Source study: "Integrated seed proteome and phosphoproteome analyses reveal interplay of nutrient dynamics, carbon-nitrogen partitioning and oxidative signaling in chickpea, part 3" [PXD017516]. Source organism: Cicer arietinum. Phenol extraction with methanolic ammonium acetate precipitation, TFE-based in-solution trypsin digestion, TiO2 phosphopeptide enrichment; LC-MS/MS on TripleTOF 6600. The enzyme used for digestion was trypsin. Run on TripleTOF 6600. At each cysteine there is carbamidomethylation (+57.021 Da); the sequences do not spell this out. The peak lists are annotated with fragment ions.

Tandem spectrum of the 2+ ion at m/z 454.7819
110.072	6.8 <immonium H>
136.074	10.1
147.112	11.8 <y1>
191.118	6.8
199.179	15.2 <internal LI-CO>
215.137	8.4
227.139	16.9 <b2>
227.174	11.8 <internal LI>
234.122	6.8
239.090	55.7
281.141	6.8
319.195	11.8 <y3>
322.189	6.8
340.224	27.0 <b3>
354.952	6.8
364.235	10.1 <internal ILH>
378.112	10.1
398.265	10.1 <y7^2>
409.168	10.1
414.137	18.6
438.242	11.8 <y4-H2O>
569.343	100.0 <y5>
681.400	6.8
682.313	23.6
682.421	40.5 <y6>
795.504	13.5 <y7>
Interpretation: [Acetyl]-ALILHATK
Confidence in the match: 0.98
Calculated mass: 907.5491 Da | Intensity explained: 62% | Backbone bonds with an ion: 5 of 7 | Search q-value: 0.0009 | From protein: Elongation factor 1-gamma (LOC101496237, A0A1S2X984) | Residues: 2-9 | Organism: Cicer arietinum | Observed mass: 907.549 Da | Residues the ladder does not order: L4-H5, A6-T7